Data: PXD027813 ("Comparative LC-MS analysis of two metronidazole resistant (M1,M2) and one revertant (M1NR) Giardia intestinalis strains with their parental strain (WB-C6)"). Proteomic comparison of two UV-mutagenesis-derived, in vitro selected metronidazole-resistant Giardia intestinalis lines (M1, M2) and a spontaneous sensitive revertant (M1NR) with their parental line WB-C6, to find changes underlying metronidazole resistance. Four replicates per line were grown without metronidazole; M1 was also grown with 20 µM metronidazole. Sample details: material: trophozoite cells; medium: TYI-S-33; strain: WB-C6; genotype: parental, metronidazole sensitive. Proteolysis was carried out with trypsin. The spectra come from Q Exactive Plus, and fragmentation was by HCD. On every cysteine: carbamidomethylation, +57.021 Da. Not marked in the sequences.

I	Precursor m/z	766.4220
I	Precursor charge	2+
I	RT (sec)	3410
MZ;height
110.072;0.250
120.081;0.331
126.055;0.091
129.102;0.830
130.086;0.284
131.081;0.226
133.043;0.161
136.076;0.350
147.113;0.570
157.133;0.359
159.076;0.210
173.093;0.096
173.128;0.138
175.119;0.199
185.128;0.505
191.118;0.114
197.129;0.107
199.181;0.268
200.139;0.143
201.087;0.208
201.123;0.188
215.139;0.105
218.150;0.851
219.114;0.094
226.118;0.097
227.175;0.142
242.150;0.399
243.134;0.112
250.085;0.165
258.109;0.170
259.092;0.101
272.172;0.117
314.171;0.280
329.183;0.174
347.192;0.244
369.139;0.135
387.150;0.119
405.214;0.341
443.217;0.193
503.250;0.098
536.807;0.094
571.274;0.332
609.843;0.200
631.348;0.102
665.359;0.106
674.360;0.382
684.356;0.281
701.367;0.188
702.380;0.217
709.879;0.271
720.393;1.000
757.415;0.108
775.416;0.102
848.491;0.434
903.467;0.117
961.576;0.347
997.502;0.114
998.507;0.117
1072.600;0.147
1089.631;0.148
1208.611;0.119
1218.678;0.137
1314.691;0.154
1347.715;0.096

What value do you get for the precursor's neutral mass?
Evaluating 2 × (m/z − 1.00728) gives 1530.829 Da.

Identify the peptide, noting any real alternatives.
LAEEQLKPYLEAK 99%

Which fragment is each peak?
- y1-H2O, 129.102
- y1-NH3, 130.086
- imm Y, 136.076
- y1, 147.113
- a2, 157.133
- internal-AE-CO, 173.093
- b2, 185.128
- y2-H2O, 200.139
- internal-AE, 201.087
- y2-NH3, 201.123
- internal-LE-CO, 215.139
- y2, 218.150
- internal-QL, 242.150
- internal-LE, 243.134
- internal-EQ, 258.109
- internal-EE, 259.092
- b3, 314.171
- y3-H2O, 329.183
- y3, 347.192
- internal-EEQ-H2O, 369.139
- internal-EEQ, 387.150
- b4, 443.217
- internal-PYLE, 503.250
- y9-NH3(2+), 536.807
- b5, 571.274
- y10(2+), 609.843
- y11-H2O(2+), 665.359
- y11(2+), 674.360
- b6, 684.356
- y12-NH3(2+), 701.367
- y6-H2O, 702.380
- y12(2+), 709.879
- y6, 720.393
- p-H2O(2+), 757.415
- y7, 848.491
- y8, 961.576
- y9-NH3, 1072.600
- y9, 1089.631
- y10, 1218.678
- b11, 1314.691
- y11, 1347.715

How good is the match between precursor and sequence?
Taking 766.4220 as the calculated m/z, the error equals +0.1 ppm.

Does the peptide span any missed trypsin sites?
Missed sites: 0.

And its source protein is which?
Uncharacterized protein (GL50803_0092760, A8B5U0, Giardia intestinalis), residues 421 to 433.

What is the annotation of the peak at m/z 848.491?
The peak at m/z 848.491 comes from y7, that is, the last 7 residues (KPYLEAK), charge 1+.